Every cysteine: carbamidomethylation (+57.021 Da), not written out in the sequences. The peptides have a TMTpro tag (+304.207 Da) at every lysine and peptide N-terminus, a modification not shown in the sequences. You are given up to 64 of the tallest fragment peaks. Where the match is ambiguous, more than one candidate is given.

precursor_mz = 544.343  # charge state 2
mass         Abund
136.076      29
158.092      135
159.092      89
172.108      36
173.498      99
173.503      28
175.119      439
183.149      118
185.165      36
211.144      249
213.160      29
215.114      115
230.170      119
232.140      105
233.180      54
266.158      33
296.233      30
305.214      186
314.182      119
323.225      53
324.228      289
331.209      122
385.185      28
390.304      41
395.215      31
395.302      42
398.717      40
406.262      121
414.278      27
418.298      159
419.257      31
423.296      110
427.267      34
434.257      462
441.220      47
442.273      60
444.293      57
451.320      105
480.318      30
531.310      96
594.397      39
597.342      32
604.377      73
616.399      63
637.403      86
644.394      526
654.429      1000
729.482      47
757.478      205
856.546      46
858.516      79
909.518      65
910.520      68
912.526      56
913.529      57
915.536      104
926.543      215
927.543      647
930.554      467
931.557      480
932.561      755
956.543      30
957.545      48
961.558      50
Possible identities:
- EPLIVGR (0.90)
- EPILVGR (0.05)
These differ only by I and L, which have the same mass.
Elemental formula: C43[13C]7H87N11[15N]2O13
Peak labels under the best match: y1-17 = 158.09 | y1 = 175.12 | int PL-28 = 183.15 | int IV-28 = 185.17 | int PL = 211.14 | int IV = 213.16 | y2-17 = 215.11 | y2 = 232.14 | tag ion = 305.21 | y3-17 = 314.18 | int PLI = 324.23 | y3 = 331.21 | a1 = 406.26 | int PLIV = 423.30 | y4-17 = 427.27 | b1 = 434.26 | y4 = 444.29 | int PLIVG = 480.32 | b2 = 531.31 | a3 = 616.40 | y6-17 = 637.40 | b3 = 644.39 | y6 = 654.43 | a4 = 729.48 | b4 = 757.48 | b5 = 856.55

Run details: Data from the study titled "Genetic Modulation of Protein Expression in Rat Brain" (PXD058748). Organism: Rattus norvegicus. Recorded for this sample: material: whole brain. Proteolysis was carried out with trypsin. The spectra come from Orbitrap Fusion, and fragmentation was by HCD.